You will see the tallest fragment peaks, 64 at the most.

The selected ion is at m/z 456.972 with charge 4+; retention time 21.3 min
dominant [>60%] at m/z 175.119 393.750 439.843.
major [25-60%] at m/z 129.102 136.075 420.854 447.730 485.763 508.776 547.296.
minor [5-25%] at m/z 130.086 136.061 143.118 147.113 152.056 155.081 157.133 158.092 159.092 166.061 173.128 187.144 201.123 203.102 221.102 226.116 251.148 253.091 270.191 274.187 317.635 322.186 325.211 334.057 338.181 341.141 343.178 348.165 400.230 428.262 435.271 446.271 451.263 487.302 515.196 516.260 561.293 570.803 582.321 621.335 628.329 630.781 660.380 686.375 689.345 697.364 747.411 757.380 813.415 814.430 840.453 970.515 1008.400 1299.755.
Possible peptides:
1. TEHM[Oxidation]FFDDTRIAAVR - 99%
Elemental formula: C79H121N23O25S; Calculated monoisotopic mass: 1823.8625 Da; Intensity explained: 26%; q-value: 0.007; Observed mass: 1823.859 Da; Order not shown by the fragments: T1-M4, T9-A13
Peak assignments: 393.75: y7(2+); 175.12: y1; 508.78: y9(2+); 451.26: y8(2+); 203.10: a2; 274.19: y2; 515.20: b4; 158.09: y1-NH3

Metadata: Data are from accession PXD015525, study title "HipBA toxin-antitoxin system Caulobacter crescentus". In terms of species, the sample is from Caulobacter vibrioides NA1000. The study examines three hipBA toxin-antitoxin modules in Caulobacter crescentus and their role in antibiotic persistence and phosphorylation of aminoacyl-tRNA synthetases. These runs are an initial phosphoproteome of unstressed wild-type NA1000 in exponential growth, analysed as strong cation exchange fractions enriched for phosphopeptides. Conditions of this sample: strain: NA1000; material: cells; genotype: wild type; time: exponential phase; medium: PYE; extract: SCX fraction, IMAC phosphopeptide enrichment. Digested with trypsin. MS instrument: Q Exactive | fragmentation: HCD.